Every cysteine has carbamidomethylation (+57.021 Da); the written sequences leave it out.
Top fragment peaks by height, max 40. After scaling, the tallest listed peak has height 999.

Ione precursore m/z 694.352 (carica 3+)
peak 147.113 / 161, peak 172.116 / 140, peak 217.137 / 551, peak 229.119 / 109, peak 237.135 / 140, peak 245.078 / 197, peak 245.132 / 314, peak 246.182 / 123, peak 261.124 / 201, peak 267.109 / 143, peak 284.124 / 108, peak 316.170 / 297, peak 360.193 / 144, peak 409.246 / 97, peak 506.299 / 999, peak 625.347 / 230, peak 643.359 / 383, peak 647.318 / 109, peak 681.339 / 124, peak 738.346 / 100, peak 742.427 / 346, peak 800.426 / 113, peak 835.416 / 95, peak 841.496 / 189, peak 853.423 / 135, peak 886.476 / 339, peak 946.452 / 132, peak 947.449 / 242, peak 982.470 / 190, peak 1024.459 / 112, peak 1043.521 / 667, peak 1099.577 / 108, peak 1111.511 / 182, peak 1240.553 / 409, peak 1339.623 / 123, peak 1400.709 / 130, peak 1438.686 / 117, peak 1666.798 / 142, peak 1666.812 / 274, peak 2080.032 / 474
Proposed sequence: MLAVHETAEEEVVHPYVK
Estimated confidence: 0.99
Matched intensity: 66% | From protein: Hemerythrin HHE cation binding domain protein (SRIMR7_27820, A0ABY3ZBY9) | Residues: 66-83 | Residues the ladder does not order: M1-L2, H5-E6, T7-A8
Fragment assignments:
147.113  y1
217.137  a2
229.119  internal EV
237.135  internal VH
245.132  b2
246.182  y2
261.124  internal PY
267.109  internal HE
316.170  b3
360.193  internal PYV
409.246  y3
506.299  y4
643.359  y5
681.339  b6
742.427  y6
835.416  b8-H2O
841.496  y7
853.423  b8
982.470  b9
1099.577  y9
1111.511  b10
1240.553  b11
1339.623  b12
1400.709  y12
1438.686  b13
1666.812  y14

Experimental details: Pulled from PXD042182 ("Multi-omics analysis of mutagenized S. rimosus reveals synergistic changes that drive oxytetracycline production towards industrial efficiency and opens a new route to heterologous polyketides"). The sample was obtained from Streptomyces rimosus subsp. rimosus. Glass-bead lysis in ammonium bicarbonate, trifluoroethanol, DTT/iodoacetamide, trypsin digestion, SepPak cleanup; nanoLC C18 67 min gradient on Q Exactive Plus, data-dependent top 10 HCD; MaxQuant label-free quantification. Digestion of the proteins employed trypsin. The software merged each recognised isotope cluster into one peak at charge 1.